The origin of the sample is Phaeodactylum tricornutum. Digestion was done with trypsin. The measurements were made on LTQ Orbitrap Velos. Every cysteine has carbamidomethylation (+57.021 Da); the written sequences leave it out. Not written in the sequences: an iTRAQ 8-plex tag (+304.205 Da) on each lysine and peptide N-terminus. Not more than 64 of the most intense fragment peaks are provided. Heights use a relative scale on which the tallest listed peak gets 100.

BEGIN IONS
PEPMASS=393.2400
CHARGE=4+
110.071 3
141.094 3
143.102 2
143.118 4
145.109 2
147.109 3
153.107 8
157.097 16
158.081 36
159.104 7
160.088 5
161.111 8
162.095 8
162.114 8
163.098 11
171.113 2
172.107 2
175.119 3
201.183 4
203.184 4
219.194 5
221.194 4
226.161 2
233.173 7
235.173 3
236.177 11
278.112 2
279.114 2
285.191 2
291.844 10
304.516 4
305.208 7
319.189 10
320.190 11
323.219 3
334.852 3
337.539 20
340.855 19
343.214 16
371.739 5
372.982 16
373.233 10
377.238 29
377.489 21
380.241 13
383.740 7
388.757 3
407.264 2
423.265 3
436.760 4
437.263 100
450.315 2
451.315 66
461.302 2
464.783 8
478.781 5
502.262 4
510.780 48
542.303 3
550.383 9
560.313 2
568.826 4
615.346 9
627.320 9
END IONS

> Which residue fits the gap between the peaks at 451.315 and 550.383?
Measured gap 99.068 versus residue mass 99.068: a match to valine (V).

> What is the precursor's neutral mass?
Computed: 1568.931 Da. Method: (m/z − 1.00728) × 4.

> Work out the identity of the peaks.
[(451.315, "y1 +K"), (226.161, "y1^2+"), (550.383, "y2 +V"), (380.241, "b4^2+"), (437.263, "b5^2+ +N"), (510.780, "b6^2+ +M[Oxidation]"), (560.313, "b7^2+ +V"), (502.262, "b6-17^2+"), (377.238, "prec-64^4+"), (377.489, "prec-64^4+ isotope")]

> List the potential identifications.
IRNANM[Oxidation]VK
ID confidence: fairly confident, 85%
Next best: none close

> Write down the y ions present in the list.
y1 and y2.